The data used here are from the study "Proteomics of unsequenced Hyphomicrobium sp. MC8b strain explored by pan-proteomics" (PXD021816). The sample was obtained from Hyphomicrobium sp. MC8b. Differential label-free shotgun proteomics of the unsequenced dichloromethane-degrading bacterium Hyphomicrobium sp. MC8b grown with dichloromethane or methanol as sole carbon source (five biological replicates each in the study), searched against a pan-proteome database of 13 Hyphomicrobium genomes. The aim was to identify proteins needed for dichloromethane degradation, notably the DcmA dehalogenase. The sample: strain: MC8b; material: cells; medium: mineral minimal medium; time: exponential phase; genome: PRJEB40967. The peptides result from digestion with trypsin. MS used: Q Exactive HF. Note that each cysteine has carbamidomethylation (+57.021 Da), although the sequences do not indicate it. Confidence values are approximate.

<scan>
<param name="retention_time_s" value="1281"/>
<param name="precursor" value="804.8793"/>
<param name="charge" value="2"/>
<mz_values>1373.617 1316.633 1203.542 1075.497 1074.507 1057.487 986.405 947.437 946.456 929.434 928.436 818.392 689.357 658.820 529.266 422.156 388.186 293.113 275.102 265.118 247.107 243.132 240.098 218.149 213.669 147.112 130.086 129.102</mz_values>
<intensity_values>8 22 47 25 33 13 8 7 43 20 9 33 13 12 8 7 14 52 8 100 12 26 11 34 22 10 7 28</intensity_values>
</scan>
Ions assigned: y(1)+ at 147.112; y(2)+ at 218.149; y(6)+ at 689.357; y(7)+ at 818.392; y(8)+ at 946.456; y(9)+ at 1074.507; y(10)+ at 1203.542; y(11)+ at 1316.633; y(11)++ at 658.820; b(2)+ at 293.113; y(1)-H2O+ at 129.102; y(1)-NH3+ at 130.086; y(8)-H2O+ at 928.436; y(8)-NH3+ at 929.434; y(9)-NH3+ at 1057.487; b(2)-H2O+ at 275.102; b(3)-H2O+ at 388.186; b(11)-H2O+ at 1373.617; a(2)+ at 265.118; internal LE at 243.132
Interpretation: EYLEQQEAERDAK
Posterior probability: 99%
Modifications: none; Calculated monoisotopic mass: 1607.7427 Da; Matched intensity: 84%; Bonds covered: 8 of 12; Residues whose order the peaks leave open: E1-Y2, A8-D11